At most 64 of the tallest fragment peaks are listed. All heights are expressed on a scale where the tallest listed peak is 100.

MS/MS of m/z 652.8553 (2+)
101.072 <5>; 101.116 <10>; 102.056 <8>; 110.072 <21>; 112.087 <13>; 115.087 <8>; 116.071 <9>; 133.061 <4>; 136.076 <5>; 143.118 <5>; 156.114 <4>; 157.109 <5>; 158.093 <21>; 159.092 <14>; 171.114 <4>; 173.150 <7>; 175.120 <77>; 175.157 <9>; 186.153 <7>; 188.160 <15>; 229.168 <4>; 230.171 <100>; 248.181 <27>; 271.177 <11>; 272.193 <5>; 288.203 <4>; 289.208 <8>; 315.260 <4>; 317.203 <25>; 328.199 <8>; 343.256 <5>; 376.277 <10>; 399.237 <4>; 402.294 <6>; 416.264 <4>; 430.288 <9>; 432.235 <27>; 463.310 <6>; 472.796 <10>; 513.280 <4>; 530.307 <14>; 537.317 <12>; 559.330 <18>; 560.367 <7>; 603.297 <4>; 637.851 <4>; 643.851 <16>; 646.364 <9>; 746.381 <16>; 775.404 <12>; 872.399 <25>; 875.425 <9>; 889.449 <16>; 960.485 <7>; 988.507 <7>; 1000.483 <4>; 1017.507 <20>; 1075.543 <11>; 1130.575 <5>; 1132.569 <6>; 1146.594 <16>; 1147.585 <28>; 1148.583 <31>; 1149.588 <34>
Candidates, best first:
  (tmt)-SLESENAGLR [99%]
Modifications: a TMT 6/10/11-plex tag on the N-terminus | Molecular formula: C51[13C]4H94N15[15N]O20 | Calculated mass: 1303.6935 Da | Mass error: +2.0 ppm | Intensity explained: 53% | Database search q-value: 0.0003 | Protein: Lamin A (LMNA, A0A669DZZ3) | Residues: 44-53 | Residues the ladder does not order: none
Fragment assignments: 102.056 [imm. E] | 112.087 [imm. R-NH3] | 157.109 [y1-H2O] | 158.093 [y1-NH3] | 175.120 [y1] | 230.171 [cleaved tag] | 271.177 [y2-NH3] | 288.203 [y2] | 289.208 [a1] | 317.203 [b1] | 328.199 [y3-NH3] | 399.237 [y4-NH3] | 402.294 [a2] | 416.264 [y4] | 430.288 [b2] | 513.280 [y5-NH3] | 530.307 [y5] | 559.330 [b3] | 643.851 [prec-H2O^2] | 646.364 [b4] | 746.381 [y7] | 775.404 [b5] | 875.425 [y8] | 889.449 [b6] | 960.485 [b7] | 988.507 [y9] | 1000.483 [b8-NH3] | 1017.507 [b8]

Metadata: Organism: Oreochromis niloticus niloticus. Recorded for this sample: fraction: 5. The sample was digested using trypsin. How were the spectra acquired? On Q Exactive, using HCD.